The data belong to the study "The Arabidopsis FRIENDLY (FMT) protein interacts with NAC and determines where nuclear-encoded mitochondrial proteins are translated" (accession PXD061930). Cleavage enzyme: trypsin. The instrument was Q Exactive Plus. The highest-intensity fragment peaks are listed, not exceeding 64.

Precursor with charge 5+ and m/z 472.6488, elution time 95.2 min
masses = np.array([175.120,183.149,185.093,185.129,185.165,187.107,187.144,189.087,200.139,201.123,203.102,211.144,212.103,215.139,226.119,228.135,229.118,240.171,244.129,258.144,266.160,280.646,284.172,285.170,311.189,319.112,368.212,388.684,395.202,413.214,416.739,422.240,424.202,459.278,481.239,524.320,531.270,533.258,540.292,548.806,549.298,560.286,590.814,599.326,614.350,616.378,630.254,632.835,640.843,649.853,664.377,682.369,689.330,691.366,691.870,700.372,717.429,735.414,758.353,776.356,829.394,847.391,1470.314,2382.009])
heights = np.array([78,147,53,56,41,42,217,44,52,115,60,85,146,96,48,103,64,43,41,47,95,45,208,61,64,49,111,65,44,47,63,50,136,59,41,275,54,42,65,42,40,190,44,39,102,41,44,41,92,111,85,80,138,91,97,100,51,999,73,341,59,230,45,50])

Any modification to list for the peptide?
No.

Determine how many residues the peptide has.
Peptide length = 20 residues.

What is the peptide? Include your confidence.
KKEEVKPQETTTLASEFEHK, probability 99%

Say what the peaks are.
776.356,y6+
847.391,y7+
284.172,y2+
560.286,y4+
689.330,y5+
424.202,y7++
649.853,b11++
614.350,b5+
700.372,b12++
691.870,b12-NH3++
266.160,y2-H2O+
640.843,b11-H2O++
691.366,b12-H2O++
758.353,y6-H2O+
388.684,y6++
540.292,b9-NH3++
829.394,y7-H2O+
531.270,y9++
413.214,y3+
258.144,b4++
280.646,y4++
395.202,y3-H2O+
590.814,b10-NH3++
240.171,b2-NH3+
548.806,b9++
599.326,b10++

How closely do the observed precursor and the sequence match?
That is an error of +0.4 ppm, since the calculated m/z is 472.6486.